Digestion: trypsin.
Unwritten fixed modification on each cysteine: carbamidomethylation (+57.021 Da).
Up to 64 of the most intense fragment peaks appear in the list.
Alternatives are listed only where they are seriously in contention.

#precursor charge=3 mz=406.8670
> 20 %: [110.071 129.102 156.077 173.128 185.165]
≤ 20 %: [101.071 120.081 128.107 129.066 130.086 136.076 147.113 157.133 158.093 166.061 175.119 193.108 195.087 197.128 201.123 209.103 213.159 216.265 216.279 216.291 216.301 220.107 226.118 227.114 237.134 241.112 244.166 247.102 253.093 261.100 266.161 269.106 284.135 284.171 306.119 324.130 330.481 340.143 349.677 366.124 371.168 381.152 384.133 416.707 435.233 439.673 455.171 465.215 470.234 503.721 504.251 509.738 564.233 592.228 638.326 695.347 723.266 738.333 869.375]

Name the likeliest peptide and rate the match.
LVHMDHAMHK, probability 0.99

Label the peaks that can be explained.
ion	m/z
y1	147.113
y2	284.171
y6	738.333
y7	869.375
y8(2+)	503.721
b2	213.159
y1-H2O	129.102
y1-NH3	130.086
y2-H2O	266.161
a2	185.165
internal-DHA	324.130
internal-HAM	340.143
internal-HMD	384.133
internal-MDHA	455.171
imm H	110.071

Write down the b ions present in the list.
b2.

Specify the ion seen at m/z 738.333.
m/z: 738.333 | Ion: y6 | Description: the last 6 residues (DHAMHK), charge 1+